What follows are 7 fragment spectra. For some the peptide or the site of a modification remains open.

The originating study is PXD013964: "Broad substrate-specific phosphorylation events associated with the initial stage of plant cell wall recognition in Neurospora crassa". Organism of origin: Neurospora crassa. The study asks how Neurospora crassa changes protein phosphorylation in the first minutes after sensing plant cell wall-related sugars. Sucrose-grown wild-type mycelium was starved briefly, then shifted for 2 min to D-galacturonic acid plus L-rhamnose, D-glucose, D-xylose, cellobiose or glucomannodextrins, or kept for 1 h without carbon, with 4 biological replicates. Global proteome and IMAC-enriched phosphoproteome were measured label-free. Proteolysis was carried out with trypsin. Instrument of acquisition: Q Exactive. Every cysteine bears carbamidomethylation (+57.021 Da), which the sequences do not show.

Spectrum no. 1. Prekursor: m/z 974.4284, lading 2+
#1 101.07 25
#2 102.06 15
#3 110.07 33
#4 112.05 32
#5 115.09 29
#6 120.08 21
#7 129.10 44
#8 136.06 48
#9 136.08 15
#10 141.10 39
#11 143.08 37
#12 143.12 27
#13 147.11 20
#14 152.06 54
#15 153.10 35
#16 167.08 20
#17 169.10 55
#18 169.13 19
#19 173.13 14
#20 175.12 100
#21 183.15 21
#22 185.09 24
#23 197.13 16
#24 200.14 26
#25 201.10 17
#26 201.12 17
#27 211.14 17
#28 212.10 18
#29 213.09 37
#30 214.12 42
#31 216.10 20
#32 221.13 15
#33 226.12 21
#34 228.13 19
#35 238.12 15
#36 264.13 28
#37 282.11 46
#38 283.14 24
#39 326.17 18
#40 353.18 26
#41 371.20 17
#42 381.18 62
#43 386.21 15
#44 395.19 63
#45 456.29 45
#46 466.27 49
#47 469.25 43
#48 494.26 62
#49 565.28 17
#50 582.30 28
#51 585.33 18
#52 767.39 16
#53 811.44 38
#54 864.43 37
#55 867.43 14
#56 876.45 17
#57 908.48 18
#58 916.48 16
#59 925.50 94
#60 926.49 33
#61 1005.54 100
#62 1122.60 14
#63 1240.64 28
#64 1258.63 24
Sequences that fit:
1. LPDS(+79.97)VPSS(+79.97)PPPEEPLAR | leaning
2. LPDS(+79.97)VPS(+79.97)SPPPEEPLAR | doubtful
The doubt is over which residue is modified.
Protein's organism: Neurospora crassa
Marked peaks for the leading candidate:
#1 101.07 25 = unknown
#2 102.06 15 = E immonium
#3 110.07 33 = unknown
#4 112.05 32 = unknown
#5 115.09 29 = unknown
#6 120.08 21 = unknown
#7 129.10 44 = unknown
#8 136.06 48 = unknown
#9 136.08 15 = unknown
#10 141.10 39 = unknown
#11 143.08 37 = unknown
#12 143.12 27 = unknown
#13 147.11 20 = unknown
#14 152.06 54 = unknown
#15 153.10 35 = unknown
#16 167.08 20 = unknown
#17 169.10 55 = unknown
#18 169.13 19 = unknown
#19 173.13 14 = unknown
#20 175.12 100 = y1
#21 183.15 21 = a2
#22 185.09 24 = unknown
#23 197.13 16 = unknown
#24 200.14 26 = unknown
#25 201.10 17 = unknown
#26 201.12 17 = unknown
#27 211.14 17 = b2
#28 212.10 18 = unknown
#29 213.09 37 = unknown
#30 214.12 42 = unknown
#31 216.10 20 = unknown
#32 221.13 15 = unknown
#33 226.12 21 = unknown
#34 228.13 19 = unknown
#35 238.12 15 = unknown
#36 264.13 28 = unknown
#37 282.11 46 = unknown
#38 283.14 24 = unknown
#39 326.17 18 = b3
#40 353.18 26 = unknown
#41 371.20 17 = unknown
#42 381.18 62 = unknown
#43 386.21 15 = unknown
#44 395.19 63 = b4-H3PO4
#45 456.29 45 = y4
#46 466.27 49 = unknown
#47 469.25 43 = unknown
#48 494.26 62 = b5-H3PO4
#49 565.28 17 = unknown
#50 582.30 28 = unknown
#51 585.33 18 = y5
#52 767.39 16 = unknown
#53 811.44 38 = y7
#54 864.43 37 = unknown
#55 867.43 14 = unknown
#56 876.45 17 = unknown
#57 908.48 18 = y8
#58 916.48 16 = unknown
#59 925.50 94 = unknown
#60 926.49 33 = unknown
#61 1005.54 100 = y9
#62 1122.60 14 = unknown
#63 1240.64 28 = unknown
#64 1258.63 24 = y12-H3PO4

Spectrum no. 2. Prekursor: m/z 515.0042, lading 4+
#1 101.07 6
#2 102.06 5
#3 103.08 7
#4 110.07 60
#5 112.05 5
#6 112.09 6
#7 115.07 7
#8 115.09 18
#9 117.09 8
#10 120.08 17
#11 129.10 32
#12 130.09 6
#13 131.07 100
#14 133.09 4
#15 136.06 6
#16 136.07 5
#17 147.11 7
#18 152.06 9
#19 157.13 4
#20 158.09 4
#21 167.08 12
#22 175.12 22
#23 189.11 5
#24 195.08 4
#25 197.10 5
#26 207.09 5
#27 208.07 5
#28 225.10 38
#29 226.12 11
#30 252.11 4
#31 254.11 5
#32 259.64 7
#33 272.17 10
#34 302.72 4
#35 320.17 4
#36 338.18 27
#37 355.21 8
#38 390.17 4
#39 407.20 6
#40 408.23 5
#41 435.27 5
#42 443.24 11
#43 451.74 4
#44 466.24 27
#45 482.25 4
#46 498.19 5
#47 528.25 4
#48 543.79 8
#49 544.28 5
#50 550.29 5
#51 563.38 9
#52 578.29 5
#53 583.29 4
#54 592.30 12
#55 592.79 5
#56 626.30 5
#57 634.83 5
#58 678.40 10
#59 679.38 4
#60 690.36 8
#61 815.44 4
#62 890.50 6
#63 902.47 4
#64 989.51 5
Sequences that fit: unknown

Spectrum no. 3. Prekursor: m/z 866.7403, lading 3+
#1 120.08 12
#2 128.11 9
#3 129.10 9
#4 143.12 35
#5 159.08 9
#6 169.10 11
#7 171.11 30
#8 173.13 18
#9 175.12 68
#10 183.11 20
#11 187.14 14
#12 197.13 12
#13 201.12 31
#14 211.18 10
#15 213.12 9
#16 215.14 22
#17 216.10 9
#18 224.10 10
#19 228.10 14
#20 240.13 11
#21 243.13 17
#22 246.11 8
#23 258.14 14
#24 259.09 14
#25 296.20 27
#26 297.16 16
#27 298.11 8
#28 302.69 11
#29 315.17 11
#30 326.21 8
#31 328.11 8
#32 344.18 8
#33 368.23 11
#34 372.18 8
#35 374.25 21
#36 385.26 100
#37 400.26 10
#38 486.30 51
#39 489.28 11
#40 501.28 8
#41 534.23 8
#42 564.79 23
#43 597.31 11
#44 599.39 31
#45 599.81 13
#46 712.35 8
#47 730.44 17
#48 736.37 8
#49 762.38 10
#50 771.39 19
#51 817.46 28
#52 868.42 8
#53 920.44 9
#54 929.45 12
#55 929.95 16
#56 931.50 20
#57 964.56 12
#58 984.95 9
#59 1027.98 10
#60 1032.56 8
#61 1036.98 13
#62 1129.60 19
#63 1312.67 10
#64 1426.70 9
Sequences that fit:
1. VTIEESASSAVNGGS(+79.97)PTNSMLTPIR | confident
Protein's organism: Neurospora crassa
Marked peaks:
#1 120.08 12 = unknown
#2 128.11 9 = unknown
#3 129.10 9 = unknown
#4 143.12 35 = int AV-CO
#5 159.08 9 = int SA
#6 169.10 11 = unknown
#7 171.11 30 = int AV
#8 173.13 18 = a2
#9 175.12 68 = y1
#10 183.11 20 = b2-H2O
#11 187.14 14 = int TI-CO
#12 197.13 12 = int TI-H2O
#13 201.12 31 = b2
#14 211.18 10 = unknown
#15 213.12 9 = unknown
#16 215.14 22 = int TI
#17 216.10 9 = int TN
#18 224.10 10 = unknown
#19 228.10 14 = int SAS-H2O
#20 240.13 11 = int SAV-H2O
#21 243.13 17 = int IE
#22 246.11 8 = int SAS
#23 258.14 14 = int SAV
#24 259.09 14 = int EE
#25 296.20 27 = b3-H2O
#26 297.16 16 = unknown
#27 298.11 8 = unknown
#28 302.69 11 = unknown
#29 315.17 11 = unknown
#30 326.21 8 = unknown
#31 328.11 8 = unknown
#32 344.18 8 = int TIE
#33 368.23 11 = y3-NH3
#34 372.18 8 = int IEE
#35 374.25 21 = unknown
#36 385.26 100 = y3
#37 400.26 10 = unknown
#38 486.30 51 = y4
#39 489.28 11 = unknown
#40 501.28 8 = unknown
#41 534.23 8 = unknown
#42 564.79 23 = unknown
#43 597.31 11 = unknown
#44 599.39 31 = y5
#45 599.81 13 = y11-H3PO4^2
#46 712.35 8 = b7-H2O
#47 730.44 17 = y6
#48 736.37 8 = unknown
#49 762.38 10 = unknown
#50 771.39 19 = unknown
#51 817.46 28 = y7
#52 868.42 8 = unknown
#53 920.44 9 = unknown
#54 929.45 12 = unknown
#55 929.95 16 = unknown
#56 931.50 20 = y8
#57 964.56 12 = unknown
#58 984.95 9 = unknown
#59 1027.98 10 = unknown
#60 1032.56 8 = y9
#61 1036.98 13 = unknown
#62 1129.60 19 = y10
#63 1312.67 10 = y13-H3PO4
#64 1426.70 9 = unknown

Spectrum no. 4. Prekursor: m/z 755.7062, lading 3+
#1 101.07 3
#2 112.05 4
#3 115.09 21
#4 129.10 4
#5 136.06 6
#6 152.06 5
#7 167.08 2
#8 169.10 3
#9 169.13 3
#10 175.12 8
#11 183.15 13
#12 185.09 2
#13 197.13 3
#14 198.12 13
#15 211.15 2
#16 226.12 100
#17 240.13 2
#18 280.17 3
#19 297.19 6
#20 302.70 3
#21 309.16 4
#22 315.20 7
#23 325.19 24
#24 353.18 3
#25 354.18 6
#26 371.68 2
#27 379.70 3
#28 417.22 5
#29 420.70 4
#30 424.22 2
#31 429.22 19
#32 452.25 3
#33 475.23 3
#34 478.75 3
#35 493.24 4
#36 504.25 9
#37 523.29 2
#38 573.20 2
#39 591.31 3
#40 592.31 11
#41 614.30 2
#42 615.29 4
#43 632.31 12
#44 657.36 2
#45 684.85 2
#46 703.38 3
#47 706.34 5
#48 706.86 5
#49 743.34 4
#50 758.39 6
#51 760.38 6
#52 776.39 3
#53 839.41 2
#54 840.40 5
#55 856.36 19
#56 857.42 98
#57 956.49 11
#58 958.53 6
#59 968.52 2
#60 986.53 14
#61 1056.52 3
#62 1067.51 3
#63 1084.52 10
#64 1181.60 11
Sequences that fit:
1. VPSPAAS(+79.97)PSPIPQVPQQSGGQR | leaning
2. VPSPAASPS(+79.97)PIPQVPQQSGGQR | doubtful
The doubt is over which residue is modified.
Protein's organism: Neurospora crassa
Marked peaks for the leading candidate:
#1 101.07 3 = Q immonium
#2 112.05 4 = unknown
#3 115.09 21 = unknown
#4 129.10 4 = unknown
#5 136.06 6 = unknown
#6 152.06 5 = unknown
#7 167.08 2 = int PS-H2O
#8 169.10 3 = int PA
#9 169.13 3 = a2
#10 175.12 8 = y1
#11 183.15 13 = int PI-CO
#12 185.09 2 = int PS
#13 197.13 3 = b2
#14 198.12 13 = int PQ-CO
#15 211.15 2 = int PI
#16 226.12 100 = int PQ
#17 240.13 2 = int PAA
#18 280.17 3 = unknown
#19 297.19 6 = unknown
#20 302.70 3 = unknown
#21 309.16 4 = unknown
#22 315.20 7 = unknown
#23 325.19 24 = int PQV
#24 353.18 3 = int PSPA
#25 354.18 6 = int PQQ
#26 371.68 2 = y7-H2O^2
#27 379.70 3 = unknown
#28 417.22 5 = y4
#29 420.70 4 = y8-NH3^2
#30 424.22 2 = int PSPAA
#31 429.22 19 = y8^2
#32 452.25 3 = b5
#33 475.23 3 = unknown
#34 478.75 3 = y9^2
#35 493.24 4 = unknown
#36 504.25 9 = y5
#37 523.29 2 = b6
#38 573.20 2 = unknown
#39 591.31 3 = y11^2
#40 592.31 11 = b7-H3PO4
#41 614.30 2 = y6-H2O
#42 615.29 4 = y6-NH3
#43 632.31 12 = y6
#44 657.36 2 = unknown
#45 684.85 2 = unknown
#46 703.38 3 = unknown
#47 706.34 5 = unknown
#48 706.86 5 = unknown
#49 743.34 4 = y7-NH3
#50 758.39 6 = unknown
#51 760.38 6 = y7
#52 776.39 3 = b9-H3PO4
#53 839.41 2 = y8-H2O
#54 840.40 5 = y8-NH3
#55 856.36 19 = b9-H2O
#56 857.42 98 = y8
#57 956.49 11 = y9
#58 958.53 6 = unknown
#59 968.52 2 = unknown
#60 986.53 14 = b11-H3PO4
#61 1056.52 3 = a11
#62 1067.51 3 = unknown
#63 1084.52 10 = b11
#64 1181.60 11 = y11

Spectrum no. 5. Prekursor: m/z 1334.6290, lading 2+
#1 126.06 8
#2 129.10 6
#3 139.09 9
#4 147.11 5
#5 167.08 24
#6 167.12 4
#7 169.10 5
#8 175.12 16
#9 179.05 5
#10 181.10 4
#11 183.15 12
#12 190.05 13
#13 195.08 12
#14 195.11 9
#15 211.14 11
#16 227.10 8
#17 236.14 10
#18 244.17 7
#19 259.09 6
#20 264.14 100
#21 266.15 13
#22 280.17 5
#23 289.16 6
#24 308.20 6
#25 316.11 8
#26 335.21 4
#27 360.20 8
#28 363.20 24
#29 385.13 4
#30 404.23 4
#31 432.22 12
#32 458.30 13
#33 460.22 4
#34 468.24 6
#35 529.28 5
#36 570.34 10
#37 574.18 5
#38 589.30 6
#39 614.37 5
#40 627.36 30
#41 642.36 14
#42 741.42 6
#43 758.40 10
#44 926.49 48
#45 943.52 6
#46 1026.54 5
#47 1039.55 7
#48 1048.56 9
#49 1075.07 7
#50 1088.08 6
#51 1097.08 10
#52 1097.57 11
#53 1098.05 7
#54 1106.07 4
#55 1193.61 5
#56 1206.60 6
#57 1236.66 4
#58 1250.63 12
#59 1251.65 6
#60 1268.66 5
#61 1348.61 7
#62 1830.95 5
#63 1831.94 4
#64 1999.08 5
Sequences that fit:
1. LPS(+79.97)PPPAPEIQIGPTS(+79.97)PAMGPIANR | fairly confident
2. LPS(+79.97)PPPAPEIQIGPT(+79.97)SPAMGPIANR | doubtful
The doubt is over which residue is modified.
Protein's organism: Neurospora crassa
Marked peaks for the leading candidate:
#1 126.06 8 = unknown
#2 129.10 6 = unknown
#3 139.09 9 = unknown
#4 147.11 5 = unknown
#5 167.08 24 = unknown
#6 167.12 4 = unknown
#7 169.10 5 = unknown
#8 175.12 16 = y1
#9 179.05 5 = unknown
#10 181.10 4 = unknown
#11 183.15 12 = a2
#12 190.05 13 = unknown
#13 195.08 12 = unknown
#14 195.11 9 = unknown
#15 211.14 11 = b2
#16 227.10 8 = unknown
#17 236.14 10 = unknown
#18 244.17 7 = unknown
#19 259.09 6 = unknown
#20 264.14 100 = unknown
#21 266.15 13 = int PPA
#22 280.17 5 = b3-H3PO4
#23 289.16 6 = y2
#24 308.20 6 = unknown
#25 316.11 8 = unknown
#26 335.21 4 = unknown
#27 360.20 8 = y3
#28 363.20 24 = int PPPA
#29 385.13 4 = unknown
#30 404.23 4 = unknown
#31 432.22 12 = unknown
#32 458.30 13 = unknown
#33 460.22 4 = unknown
#34 468.24 6 = int PEIQ
#35 529.28 5 = unknown
#36 570.34 10 = y5
#37 574.18 5 = unknown
#38 589.30 6 = int PPPAPE
#39 614.37 5 = unknown
#40 627.36 30 = y6
#41 642.36 14 = b7-H3PO4
#42 741.42 6 = unknown
#43 758.40 10 = y7
#44 926.49 48 = y9
#45 943.52 6 = unknown
#46 1026.54 5 = unknown
#47 1039.55 7 = unknown
#48 1048.56 9 = y21-H3PO4^2
#49 1075.07 7 = unknown
#50 1088.08 6 = unknown
#51 1097.08 10 = y22-H3PO4^2
#52 1097.57 11 = unknown
#53 1098.05 7 = unknown
#54 1106.07 4 = unknown
#55 1193.61 5 = y12-H3PO4
#56 1206.60 6 = unknown
#57 1236.66 4 = unknown
#58 1250.63 12 = y13-H3PO4
#59 1251.65 6 = unknown
#60 1268.66 5 = unknown
#61 1348.61 7 = y13
#62 1830.95 5 = y18-H3PO4
#63 1831.94 4 = unknown
#64 1999.08 5 = unknown

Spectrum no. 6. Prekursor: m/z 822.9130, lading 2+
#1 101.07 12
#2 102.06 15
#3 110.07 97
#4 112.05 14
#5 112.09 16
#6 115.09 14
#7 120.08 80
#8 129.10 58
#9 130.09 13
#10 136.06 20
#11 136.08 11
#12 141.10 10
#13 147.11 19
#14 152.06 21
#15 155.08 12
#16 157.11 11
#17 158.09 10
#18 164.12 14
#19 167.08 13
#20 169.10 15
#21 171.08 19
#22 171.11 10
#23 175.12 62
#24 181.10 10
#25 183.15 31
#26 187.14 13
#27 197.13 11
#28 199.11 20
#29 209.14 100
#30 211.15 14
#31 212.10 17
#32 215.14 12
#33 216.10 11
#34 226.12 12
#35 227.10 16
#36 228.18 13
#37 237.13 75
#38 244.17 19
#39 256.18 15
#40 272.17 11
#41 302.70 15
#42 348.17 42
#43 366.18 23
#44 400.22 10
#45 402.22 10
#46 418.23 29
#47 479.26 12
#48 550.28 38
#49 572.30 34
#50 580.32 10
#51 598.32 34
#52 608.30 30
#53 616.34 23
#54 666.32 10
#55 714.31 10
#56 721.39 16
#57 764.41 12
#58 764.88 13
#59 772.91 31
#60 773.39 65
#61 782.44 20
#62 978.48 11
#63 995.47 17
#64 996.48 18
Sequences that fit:
1. HVEIEIPIPTS(+79.97)TTK | leaning
2. HVEIEIPIPTSTT(+79.97)K | doubtful
3. HVEIEIPIPTST(+79.97)TK | doubtful
4. HVEIEIPIPT(+79.97)STTK | doubtful
The doubt is over which residue is modified.
Protein's organism: Neurospora crassa
Marked peaks for the leading candidate:
#1 101.07 12 = unknown
#2 102.06 15 = E immonium
#3 110.07 97 = H immonium
#4 112.05 14 = unknown
#5 112.09 16 = unknown
#6 115.09 14 = unknown
#7 120.08 80 = unknown
#8 129.10 58 = y1-H2O
#9 130.09 13 = y1-NH3
#10 136.06 20 = unknown
#11 136.08 11 = unknown
#12 141.10 10 = unknown
#13 147.11 19 = y1
#14 152.06 21 = unknown
#15 155.08 12 = unknown
#16 157.11 11 = unknown
#17 158.09 10 = unknown
#18 164.12 14 = unknown
#19 167.08 13 = unknown
#20 169.10 15 = unknown
#21 171.08 19 = unknown
#22 171.11 10 = unknown
#23 175.12 62 = unknown
#24 181.10 10 = unknown
#25 183.15 31 = unknown
#26 187.14 13 = unknown
#27 197.13 11 = unknown
#28 199.11 20 = unknown
#29 209.14 100 = a2
#30 211.15 14 = unknown
#31 212.10 17 = unknown
#32 215.14 12 = unknown
#33 216.10 11 = unknown
#34 226.12 12 = unknown
#35 227.10 16 = unknown
#36 228.18 13 = unknown
#37 237.13 75 = b2
#38 244.17 19 = unknown
#39 256.18 15 = unknown
#40 272.17 11 = unknown
#41 302.70 15 = unknown
#42 348.17 42 = b3-H2O
#43 366.18 23 = b3
#44 400.22 10 = unknown
#45 402.22 10 = unknown
#46 418.23 29 = y4-H3PO4
#47 479.26 12 = b4
#48 550.28 38 = unknown
#49 572.30 34 = unknown
#50 580.32 10 = unknown
#51 598.32 34 = unknown
#52 608.30 30 = b5
#53 616.34 23 = y6-H3PO4
#54 666.32 10 = unknown
#55 714.31 10 = y6
#56 721.39 16 = b6
#57 764.41 12 = unknown
#58 764.88 13 = unknown
#59 772.91 31 = unknown
#60 773.39 65 = unknown
#61 782.44 20 = unknown
#62 978.48 11 = unknown
#63 995.47 17 = unknown
#64 996.48 18 = unknown

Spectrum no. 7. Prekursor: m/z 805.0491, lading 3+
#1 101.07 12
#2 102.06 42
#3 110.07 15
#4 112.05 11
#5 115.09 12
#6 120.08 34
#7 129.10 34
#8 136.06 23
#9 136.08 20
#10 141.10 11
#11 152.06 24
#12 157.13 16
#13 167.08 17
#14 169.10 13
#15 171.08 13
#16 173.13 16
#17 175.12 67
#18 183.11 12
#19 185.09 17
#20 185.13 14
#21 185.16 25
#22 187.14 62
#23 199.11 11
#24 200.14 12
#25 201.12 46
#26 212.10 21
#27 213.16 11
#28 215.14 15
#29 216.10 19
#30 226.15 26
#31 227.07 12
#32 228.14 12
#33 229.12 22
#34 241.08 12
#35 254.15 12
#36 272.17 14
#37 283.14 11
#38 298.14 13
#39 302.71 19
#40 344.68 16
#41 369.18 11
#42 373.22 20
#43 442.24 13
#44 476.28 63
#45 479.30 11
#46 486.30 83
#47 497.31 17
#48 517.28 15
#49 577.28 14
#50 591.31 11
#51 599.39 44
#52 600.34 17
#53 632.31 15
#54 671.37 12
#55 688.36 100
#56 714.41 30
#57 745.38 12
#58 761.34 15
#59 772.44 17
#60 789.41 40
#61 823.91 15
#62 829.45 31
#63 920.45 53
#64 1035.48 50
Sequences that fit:
1. KPS(+79.97)IAPSTTSTNLDMTPDSLTR | tentative
2. KPSIAPS(+79.97)TTSTNLDMTPDSLTR | doubtful
3. KPSIAPSTTS(+79.97)TNLDMTPDSLTR | doubtful
4. KPSIAPSTTST(+79.97)NLDMTPDSLTR | doubtful
The doubt is over which residue is modified.
Marked peaks for the leading candidate:
#1 101.07 12 = unknown
#2 102.06 42 = unknown
#3 110.07 15 = unknown
#4 112.05 11 = unknown
#5 115.09 12 = unknown
#6 120.08 34 = unknown
#7 129.10 34 = unknown
#8 136.06 23 = unknown
#9 136.08 20 = unknown
#10 141.10 11 = unknown
#11 152.06 24 = unknown
#12 157.13 16 = unknown
#13 167.08 17 = unknown
#14 169.10 13 = unknown
#15 171.08 13 = unknown
#16 173.13 16 = unknown
#17 175.12 67 = y1
#18 183.11 12 = unknown
#19 185.09 17 = unknown
#20 185.13 14 = unknown
#21 185.16 25 = unknown
#22 187.14 62 = unknown
#23 199.11 11 = unknown
#24 200.14 12 = unknown
#25 201.12 46 = unknown
#26 212.10 21 = unknown
#27 213.16 11 = unknown
#28 215.14 15 = unknown
#29 216.10 19 = unknown
#30 226.15 26 = b2
#31 227.07 12 = unknown
#32 228.14 12 = unknown
#33 229.12 22 = unknown
#34 241.08 12 = unknown
#35 254.15 12 = unknown
#36 272.17 14 = unknown
#37 283.14 11 = unknown
#38 298.14 13 = unknown
#39 302.71 19 = unknown
#40 344.68 16 = y6^2
#41 369.18 11 = unknown
#42 373.22 20 = unknown
#43 442.24 13 = unknown
#44 476.28 63 = y4
#45 479.30 11 = b5-H3PO4
#46 486.30 83 = unknown
#47 497.31 17 = unknown
#48 517.28 15 = unknown
#49 577.28 14 = b5
#50 591.31 11 = y5
#51 599.39 44 = unknown
#52 600.34 17 = unknown
#53 632.31 15 = unknown
#54 671.37 12 = unknown
#55 688.36 100 = y6
#56 714.41 30 = unknown
#57 745.38 12 = unknown
#58 761.34 15 = unknown
#59 772.44 17 = unknown
#60 789.41 40 = y7
#61 823.91 15 = unknown
#62 829.45 31 = unknown
#63 920.45 53 = y8
#64 1035.48 50 = y9